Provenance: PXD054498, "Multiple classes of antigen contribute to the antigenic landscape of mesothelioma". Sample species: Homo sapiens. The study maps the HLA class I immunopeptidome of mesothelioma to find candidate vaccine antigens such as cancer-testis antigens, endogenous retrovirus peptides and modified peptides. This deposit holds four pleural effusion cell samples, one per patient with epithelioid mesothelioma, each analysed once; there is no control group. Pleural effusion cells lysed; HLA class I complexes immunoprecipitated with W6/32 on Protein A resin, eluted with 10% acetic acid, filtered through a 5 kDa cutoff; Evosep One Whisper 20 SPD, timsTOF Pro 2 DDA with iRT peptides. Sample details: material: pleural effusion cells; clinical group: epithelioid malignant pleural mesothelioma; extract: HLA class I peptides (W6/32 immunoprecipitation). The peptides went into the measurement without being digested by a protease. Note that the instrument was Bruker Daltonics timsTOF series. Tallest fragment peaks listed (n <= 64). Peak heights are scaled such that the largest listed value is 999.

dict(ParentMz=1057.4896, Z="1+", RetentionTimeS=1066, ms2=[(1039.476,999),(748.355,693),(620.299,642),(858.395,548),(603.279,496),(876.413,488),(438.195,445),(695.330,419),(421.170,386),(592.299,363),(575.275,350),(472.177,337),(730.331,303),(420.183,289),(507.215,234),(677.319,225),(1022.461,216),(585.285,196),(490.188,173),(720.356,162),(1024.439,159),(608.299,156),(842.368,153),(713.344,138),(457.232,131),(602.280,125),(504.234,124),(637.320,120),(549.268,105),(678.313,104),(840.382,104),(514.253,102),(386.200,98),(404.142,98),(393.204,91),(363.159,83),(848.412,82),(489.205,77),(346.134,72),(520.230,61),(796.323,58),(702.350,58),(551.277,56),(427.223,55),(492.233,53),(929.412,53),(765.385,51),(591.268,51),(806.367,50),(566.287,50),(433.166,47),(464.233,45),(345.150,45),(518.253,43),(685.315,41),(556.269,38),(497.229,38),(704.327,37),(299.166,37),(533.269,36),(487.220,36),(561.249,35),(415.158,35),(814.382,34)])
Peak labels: y(3) 438.195 | y(4) 551.277 | y(5) 608.299 | y(6) 695.330 | y(7) 858.395 | b(3) 363.159 | b(5) 507.215 | b(6) 620.299 | b(7) 748.355 | b(8) 876.413 | y(3)-H2O 420.183 | y(4)-H2O 533.269 | y(5)-NH3 591.268 | y(6)-H2O 677.319 | y(7)-H2O 840.382 | b(4)-NH3 433.166 | b(5)-H2O 489.205 | b(5)-NH3 490.188 | a(6) 592.299 | a(7) 720.356 | a(8) 848.412 | precursor-H2O 1039.476 | int GIQ 299.166 | int SGIQ 386.200 | int GIQQ 427.223 | y(6)-H2O iso1 678.313
Plausible peptides:
1) QAYSGIQQY - 99%
Elemental formula: C47H68N12O16
Monoisotopic mass: 1056.4876 Da
Precursor error: -5.0 ppm
Order not shown by the fragments: Q1-A2